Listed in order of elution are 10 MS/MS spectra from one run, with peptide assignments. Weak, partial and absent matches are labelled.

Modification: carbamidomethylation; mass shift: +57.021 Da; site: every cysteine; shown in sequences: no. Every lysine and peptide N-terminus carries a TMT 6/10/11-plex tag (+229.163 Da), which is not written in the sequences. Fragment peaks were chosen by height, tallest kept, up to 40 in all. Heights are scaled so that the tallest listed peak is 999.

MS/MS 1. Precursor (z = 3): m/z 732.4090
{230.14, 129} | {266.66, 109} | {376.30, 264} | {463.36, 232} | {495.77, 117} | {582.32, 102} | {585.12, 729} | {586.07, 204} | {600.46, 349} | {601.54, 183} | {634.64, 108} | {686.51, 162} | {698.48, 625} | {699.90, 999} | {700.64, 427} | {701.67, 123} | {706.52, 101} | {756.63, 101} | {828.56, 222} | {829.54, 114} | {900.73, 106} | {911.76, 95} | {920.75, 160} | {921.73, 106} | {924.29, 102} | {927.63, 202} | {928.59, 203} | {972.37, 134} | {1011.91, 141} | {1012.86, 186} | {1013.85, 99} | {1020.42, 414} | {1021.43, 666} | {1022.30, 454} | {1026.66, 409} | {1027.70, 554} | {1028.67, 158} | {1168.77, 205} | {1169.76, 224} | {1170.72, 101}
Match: VGVVDEVVPEDQVHSK at M+1 - 0.70
Identified fragments: y8++ = 585.12 | b8 = 1026.66 | y3 = 600.46 | y1 = 376.30 | y2 = 463.36 | b6 = 828.56 | y8 = 1168.77 | b7 = 927.63 | y3 isotope = 601.54 | b6 isotope = 829.54 | y9++ = 634.64

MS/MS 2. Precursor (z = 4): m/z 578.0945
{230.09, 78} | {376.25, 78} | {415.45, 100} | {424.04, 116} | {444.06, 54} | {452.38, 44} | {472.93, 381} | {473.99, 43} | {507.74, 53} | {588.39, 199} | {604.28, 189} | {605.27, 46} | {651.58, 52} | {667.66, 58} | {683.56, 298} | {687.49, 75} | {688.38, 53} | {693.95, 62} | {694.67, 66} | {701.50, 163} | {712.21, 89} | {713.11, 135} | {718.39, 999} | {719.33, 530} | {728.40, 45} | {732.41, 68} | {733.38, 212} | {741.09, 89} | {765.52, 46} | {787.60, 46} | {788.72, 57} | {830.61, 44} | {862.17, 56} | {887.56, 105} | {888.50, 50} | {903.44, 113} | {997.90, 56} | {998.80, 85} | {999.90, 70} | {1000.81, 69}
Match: KLEDE[Methyl]CSELKK - 0.65; else KLEDECSE[Methyl]LKK - 0.25
The peaks do not settle the modification site.
Identified fragments for the leading candidate: b4++ = 472.93 | y7++ or b2-NH3 = 683.56 | y2 = 733.38 | y3++ = 424.04 | b3++ = 415.45 | y8++ = 741.09 | y1 = 376.25 | y10++ = 862.17

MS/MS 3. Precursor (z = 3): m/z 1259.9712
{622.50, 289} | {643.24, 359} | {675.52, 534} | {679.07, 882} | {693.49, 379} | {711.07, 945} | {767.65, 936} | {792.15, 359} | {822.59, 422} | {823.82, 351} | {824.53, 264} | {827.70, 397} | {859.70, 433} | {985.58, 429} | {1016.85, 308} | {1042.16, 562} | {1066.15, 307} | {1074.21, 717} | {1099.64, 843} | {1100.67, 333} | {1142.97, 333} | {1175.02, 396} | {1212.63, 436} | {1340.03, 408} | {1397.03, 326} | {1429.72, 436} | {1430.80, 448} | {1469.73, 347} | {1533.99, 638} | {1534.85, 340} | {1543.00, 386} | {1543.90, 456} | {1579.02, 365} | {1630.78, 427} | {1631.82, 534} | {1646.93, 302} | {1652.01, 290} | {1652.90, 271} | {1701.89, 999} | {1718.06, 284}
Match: M[Oxidation]KEEEVEALLAGQEDSN[Deamidated]GCINYEAFVK - 0.95
Identified fragments: b8++ = 711.07 | b9++ = 767.65 | y7 = 1099.64 | b15++ = 1074.21 | b9 = 1533.99 | b7++ or y4-H2O = 675.52 | y12 = 1631.82 | y10 isotope = 1430.80 | y8 = 1212.63 | y10 = 1429.72 | b11++ = 859.70 | y6 = 985.58 | y5 = 822.59 | b20++ = 1340.03 | b17++ = 1175.02 | y4 = 693.49 | b24++ = 1579.02 | b9 isotope = 1534.85 | y7 isotope = 1100.67 | b21++ = 1397.03 | b14++ = 1016.85 | b10 = 1646.93 | b25++ = 1652.01 | y3 = 622.50 | b11 = 1718.06

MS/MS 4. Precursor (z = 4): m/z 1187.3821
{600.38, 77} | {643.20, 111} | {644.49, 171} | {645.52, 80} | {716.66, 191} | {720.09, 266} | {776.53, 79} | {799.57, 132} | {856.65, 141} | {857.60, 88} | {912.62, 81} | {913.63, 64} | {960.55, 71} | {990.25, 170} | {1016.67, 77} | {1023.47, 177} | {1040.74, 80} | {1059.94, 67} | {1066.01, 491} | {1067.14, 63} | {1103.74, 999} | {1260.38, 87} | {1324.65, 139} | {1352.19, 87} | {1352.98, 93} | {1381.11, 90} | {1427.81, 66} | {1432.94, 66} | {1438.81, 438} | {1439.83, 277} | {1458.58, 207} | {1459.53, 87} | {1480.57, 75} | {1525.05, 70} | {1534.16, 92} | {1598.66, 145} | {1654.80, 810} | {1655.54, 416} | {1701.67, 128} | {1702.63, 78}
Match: LQAIHLEGEKEIVIYQDDLEGDVQIPGPPTNVQASEVSR at M+1 - 0.40; else LQ[Deamidated]AIHLEGEKEIVIYQDDLEGDVQIPGPPTNVQASEVSR - 0.15; else LQAIHLEGEKEIVIYQ[Deamidated]DDLEGDVQIPGPPTNVQASEVSR - 0.10; else LQAIHLEGEKEIVIYQDDLEGDVQ[Deamidated]IPGPPTNVQASEVSR - 0.10
Identified fragments for the leading candidate: b25+++ = 1103.74 | b25++ = 1654.80 | b24+++ = 1066.01 | y14 = 1438.81 | y14 isotope = 1439.83 | y14++ = 720.09 | b22+++ = 990.25 | y13-NH3 or b19-H2O++ = 1324.65 | y12++ = 643.20 | b23++ = 1534.16 | y20++ = 1040.74 | b13++ = 960.55 | b23-H2O++ = 1525.05

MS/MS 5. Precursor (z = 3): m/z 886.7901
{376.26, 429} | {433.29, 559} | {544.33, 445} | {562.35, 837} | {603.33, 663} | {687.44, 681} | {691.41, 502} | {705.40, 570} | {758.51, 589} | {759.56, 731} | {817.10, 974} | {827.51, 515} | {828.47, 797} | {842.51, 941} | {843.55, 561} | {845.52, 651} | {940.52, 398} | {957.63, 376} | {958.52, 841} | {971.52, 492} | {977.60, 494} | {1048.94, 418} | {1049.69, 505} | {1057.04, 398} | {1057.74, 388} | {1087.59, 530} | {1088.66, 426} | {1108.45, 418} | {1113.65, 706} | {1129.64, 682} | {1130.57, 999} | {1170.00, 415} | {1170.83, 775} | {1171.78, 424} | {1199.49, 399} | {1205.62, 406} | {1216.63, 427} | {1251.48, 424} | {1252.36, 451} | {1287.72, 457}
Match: SELQASLEEAEASLEHE[Methyl]EGK - 0.65; else SELQASLEEAEASLE[Methyl]HEEGK - 0.15
The peaks do not settle the modification site.
Identified fragments for the leading candidate: y5 = 842.51 | b7 = 958.52 | y3 = 562.35 | b18++ = 1113.65 | b4 = 687.44 | b6 = 845.52 | b5 = 758.51 | y4 = 705.40 | y5 isotope = 843.55 | y2 = 433.29 | b8 = 1087.59 | b6-H2O = 827.51 | b16++ = 977.60 | y6 = 971.52 | b10 = 1287.72 | y1 = 376.26 | b9 = 1216.63 | b8 isotope = 1088.66 | b17++ = 1048.94 | b7-H2O = 940.52

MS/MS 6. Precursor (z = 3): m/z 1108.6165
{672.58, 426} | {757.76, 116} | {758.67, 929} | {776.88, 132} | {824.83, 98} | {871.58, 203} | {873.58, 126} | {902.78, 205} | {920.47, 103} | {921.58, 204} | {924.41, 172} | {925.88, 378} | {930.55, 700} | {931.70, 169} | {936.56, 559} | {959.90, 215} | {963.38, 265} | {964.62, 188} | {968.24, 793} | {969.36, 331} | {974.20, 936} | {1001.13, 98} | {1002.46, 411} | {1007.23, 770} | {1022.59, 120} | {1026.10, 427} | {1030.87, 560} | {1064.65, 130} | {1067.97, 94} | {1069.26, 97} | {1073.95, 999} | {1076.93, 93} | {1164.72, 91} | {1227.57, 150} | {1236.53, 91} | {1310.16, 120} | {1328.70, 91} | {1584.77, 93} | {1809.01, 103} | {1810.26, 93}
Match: TLLAAGDKDGDGKIGVEE[Methyl]FSTLVAES - 0.20; else TLLAAGDKDGDGKIGVE[Methyl]EFSTLVAES - 0.10; else TLLAAGDKDGDGKIGVEEFSTLVAE[Methyl]S - 0.05
The peaks do not settle the modification site.
Identified fragments for the leading candidate: b25+++ = 1073.95 | b22+++ = 974.20 | b11++ = 758.67 | b23+++ = 1007.23 | b24+++ = 1030.87 | b21+++ = 936.56 | b9++ = 672.58 | b20+++ = 902.78 | b7 = 871.58 | b17+++ = 776.88 | b19+++ = 873.58 | b19++ = 1310.16 | b14++ = 1022.59 | y15 = 1809.01 | b18+++ = 824.83 | b18++ = 1236.53 | b17++ = 1164.72

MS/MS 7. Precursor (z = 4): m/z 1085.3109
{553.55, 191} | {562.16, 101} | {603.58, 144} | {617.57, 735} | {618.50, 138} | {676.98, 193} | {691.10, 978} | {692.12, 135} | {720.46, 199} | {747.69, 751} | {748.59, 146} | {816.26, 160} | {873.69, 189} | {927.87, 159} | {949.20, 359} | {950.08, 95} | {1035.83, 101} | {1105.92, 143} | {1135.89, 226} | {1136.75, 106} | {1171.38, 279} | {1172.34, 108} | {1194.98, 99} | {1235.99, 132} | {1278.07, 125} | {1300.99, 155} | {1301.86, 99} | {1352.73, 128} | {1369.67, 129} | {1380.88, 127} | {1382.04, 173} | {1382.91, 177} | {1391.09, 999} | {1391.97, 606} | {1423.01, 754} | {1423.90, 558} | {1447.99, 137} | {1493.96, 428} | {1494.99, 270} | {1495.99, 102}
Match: KIEFEQFLPM[Oxidation]MQAISNNKDQGGYEDFVEGLR at M+1 - 0.30; else KIEFEQFLPM[Oxidation]MQAISN[Deamidated]NKDQGGYEDFVEGLR - 0.30; else KIEFEQFLPM[Oxidation]MQAISNN[Deamidated]KDQGGYEDFVEGLR - 0.25; else KIEFEQFLPM[Oxidation]MQ[Deamidated]AISNNKDQGGYEDFVEGLR - 0.05
Identified fragments for the leading candidate: b7++ or y16+++ = 691.10 | y23++ = 1423.01 | b8++ = 747.69 | b6++ = 617.57 | b8 = 1493.96 | y23+++ = 949.20 | y19++ = 1171.38 | b8 isotope = 1494.99 | y18++ = 1135.89 | y6 = 720.46 | b5++ = 553.55 | y21++ = 1300.99 | b5 = 1105.92 | y12 = 1369.67 | y12-NH3 or a7 = 1352.73 | b7 = 1380.88 | y16++ or y25+++ = 1035.83

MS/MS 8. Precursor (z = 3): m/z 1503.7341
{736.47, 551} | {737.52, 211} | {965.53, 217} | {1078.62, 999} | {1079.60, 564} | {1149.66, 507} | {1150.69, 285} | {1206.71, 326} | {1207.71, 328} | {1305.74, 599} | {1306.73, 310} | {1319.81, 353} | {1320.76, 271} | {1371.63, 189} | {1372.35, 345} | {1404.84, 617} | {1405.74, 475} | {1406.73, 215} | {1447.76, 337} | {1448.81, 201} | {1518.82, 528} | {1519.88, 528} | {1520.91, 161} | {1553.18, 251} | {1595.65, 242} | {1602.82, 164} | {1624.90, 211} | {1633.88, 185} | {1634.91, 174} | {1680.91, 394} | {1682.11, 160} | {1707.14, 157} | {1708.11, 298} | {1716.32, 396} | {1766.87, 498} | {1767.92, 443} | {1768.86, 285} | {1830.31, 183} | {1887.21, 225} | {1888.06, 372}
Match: GILGYTEDQVVSCDFNSN[Deamidated]SHSSTFDAGAGIALNDNFVK - 0.30; else GILGYTEDQVVSCDFN[Deamidated]SNSHSSTFDAGAGIALNDNFVK - 0.25
The peaks do not settle the modification site.
Identified fragments for the leading candidate: y7 or b8 = 1078.62 | b11 = 1404.84 | b10 = 1305.74 | y4 = 736.47 | y13 isotope = 1519.88 | y13 = 1518.82 | y8 = 1149.66 | b14 = 1766.87 | b11 isotope = 1405.74 | b14 isotope = 1767.92 | y30++ or b31++ = 1716.32 | b30++ = 1680.91 | y10 = 1319.81 | y24++ = 1372.35 | y12 = 1447.76 | b9 = 1206.71 | b10 isotope = 1306.73 | y8 isotope = 1150.69 | y10 isotope = 1320.76 | y27++ = 1553.18 | b28++ = 1595.65 | b34++ = 1887.21 | y6 = 965.53 | y4 isotope = 737.52 | y12 isotope = 1448.81 | y14 = 1633.88 | b33++ or y32-NH3++ = 1830.31 | y14 isotope = 1634.91 | y28++ = 1602.82

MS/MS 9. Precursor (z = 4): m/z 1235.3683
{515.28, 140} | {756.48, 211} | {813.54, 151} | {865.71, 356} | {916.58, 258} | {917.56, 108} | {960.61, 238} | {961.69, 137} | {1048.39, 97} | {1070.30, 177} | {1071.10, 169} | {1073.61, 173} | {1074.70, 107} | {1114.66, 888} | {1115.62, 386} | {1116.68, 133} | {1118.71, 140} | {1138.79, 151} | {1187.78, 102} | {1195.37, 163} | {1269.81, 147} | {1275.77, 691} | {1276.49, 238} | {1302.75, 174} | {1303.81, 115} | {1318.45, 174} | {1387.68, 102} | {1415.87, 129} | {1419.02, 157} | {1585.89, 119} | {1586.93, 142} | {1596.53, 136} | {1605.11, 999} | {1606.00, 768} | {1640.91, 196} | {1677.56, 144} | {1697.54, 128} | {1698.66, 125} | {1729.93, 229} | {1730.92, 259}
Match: GLDLQGFLNDLENAPEFSIFVLHACAHN[Deamidated]PTGTDPTPEQWK - 0.60; else GLDLQGFLNDLEN[Deamidated]APEFSIFVLHACAHNPTGTDPTPEQWK - 0.15; else GLDLQGFLNDLENAPEFSIFVLHACAHNPTGTDPTPEQWK at M+1 - 0.05
Identified fragments for the leading candidate: y26++ = 1605.11 | y7 = 1114.66 | y7 isotope = 1115.62 | b14++ = 865.71 | b14 isotope = 1730.92 | y5 = 916.58 | b7 = 960.61 | b14 = 1729.93 | b5 = 756.48 | b13-H2O or y27++ = 1640.91 | b10 = 1302.75 | b8 = 1073.61 | y23++ = 1419.02 | b6 = 813.54 | b28++ = 1677.56 | y12 isotope = 1586.93 | b3 = 515.28 | b28+++ = 1118.71 | b7 isotope = 961.69 | y26-H2O++ = 1596.53 | b11 = 1415.87 | y12 = 1585.89 | b10 isotope = 1303.81 | y5 isotope = 917.56 | b8 isotope = 1074.70 | b9 = 1187.78 | y10 = 1387.68

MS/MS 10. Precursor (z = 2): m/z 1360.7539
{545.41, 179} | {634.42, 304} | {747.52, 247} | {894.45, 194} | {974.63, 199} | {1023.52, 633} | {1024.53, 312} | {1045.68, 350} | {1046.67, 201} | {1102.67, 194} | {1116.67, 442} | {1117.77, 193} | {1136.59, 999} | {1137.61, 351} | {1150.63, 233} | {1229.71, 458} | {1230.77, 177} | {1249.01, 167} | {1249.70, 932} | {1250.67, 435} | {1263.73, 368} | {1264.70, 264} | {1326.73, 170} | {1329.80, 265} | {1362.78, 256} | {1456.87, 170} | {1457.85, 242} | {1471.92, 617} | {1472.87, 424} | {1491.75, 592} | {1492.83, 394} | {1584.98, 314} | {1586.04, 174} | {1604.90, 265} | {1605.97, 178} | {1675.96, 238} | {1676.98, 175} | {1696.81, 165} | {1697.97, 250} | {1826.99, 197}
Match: no peptide assigned

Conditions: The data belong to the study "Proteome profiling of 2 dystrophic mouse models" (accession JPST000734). Origin (species): Mus musculus. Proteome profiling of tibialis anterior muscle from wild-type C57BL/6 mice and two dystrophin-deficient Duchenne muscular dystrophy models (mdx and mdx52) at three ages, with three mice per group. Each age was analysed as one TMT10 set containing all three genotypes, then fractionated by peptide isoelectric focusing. Digestion of the proteins employed trypsin. Fragmentation was carried out by CID, with Q Exactive as the instrument. Fragment tolerance: 0.5 m/z.